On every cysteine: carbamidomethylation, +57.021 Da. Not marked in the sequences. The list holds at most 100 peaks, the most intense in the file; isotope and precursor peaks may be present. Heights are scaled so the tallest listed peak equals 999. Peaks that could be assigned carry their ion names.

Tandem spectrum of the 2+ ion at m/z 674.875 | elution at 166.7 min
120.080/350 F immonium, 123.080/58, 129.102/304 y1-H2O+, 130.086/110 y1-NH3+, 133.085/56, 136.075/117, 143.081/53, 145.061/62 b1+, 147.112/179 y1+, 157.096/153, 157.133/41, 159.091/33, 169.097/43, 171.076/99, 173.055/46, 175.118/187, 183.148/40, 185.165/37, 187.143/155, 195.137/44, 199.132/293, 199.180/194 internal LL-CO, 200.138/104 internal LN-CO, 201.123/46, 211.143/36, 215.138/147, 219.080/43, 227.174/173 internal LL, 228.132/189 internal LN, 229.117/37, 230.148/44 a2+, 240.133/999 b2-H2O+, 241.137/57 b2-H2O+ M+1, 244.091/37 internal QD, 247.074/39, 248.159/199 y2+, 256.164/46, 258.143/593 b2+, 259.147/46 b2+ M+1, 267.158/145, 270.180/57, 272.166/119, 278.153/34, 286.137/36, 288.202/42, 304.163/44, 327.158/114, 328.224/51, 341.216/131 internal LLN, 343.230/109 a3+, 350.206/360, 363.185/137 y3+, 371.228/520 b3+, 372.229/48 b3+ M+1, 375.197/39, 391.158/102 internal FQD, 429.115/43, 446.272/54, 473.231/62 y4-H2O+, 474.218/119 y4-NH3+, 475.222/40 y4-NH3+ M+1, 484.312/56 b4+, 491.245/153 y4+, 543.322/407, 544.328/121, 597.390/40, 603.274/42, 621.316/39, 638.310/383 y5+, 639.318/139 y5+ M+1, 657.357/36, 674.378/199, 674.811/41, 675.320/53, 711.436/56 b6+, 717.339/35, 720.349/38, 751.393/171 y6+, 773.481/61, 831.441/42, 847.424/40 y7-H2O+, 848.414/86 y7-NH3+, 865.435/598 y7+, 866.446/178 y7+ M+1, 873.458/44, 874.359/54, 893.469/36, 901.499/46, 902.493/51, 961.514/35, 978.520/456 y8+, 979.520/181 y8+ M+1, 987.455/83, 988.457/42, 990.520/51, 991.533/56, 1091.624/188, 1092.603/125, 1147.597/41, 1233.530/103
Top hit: [+43.0058]-TLLLNIFQDTK - confident
Molecular formula: C61H101N15O19 | Explained intensity: 59% | Backbone bonds with an ion: 10 of 10 | Protein's organism: Homo sapiens | Measured neutral mass: 1347.735 Da | Order taken from the database: none

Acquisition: Sample source (organism): Homo sapiens. Cleaved with trypsin. Precursors were fragmented using HCD.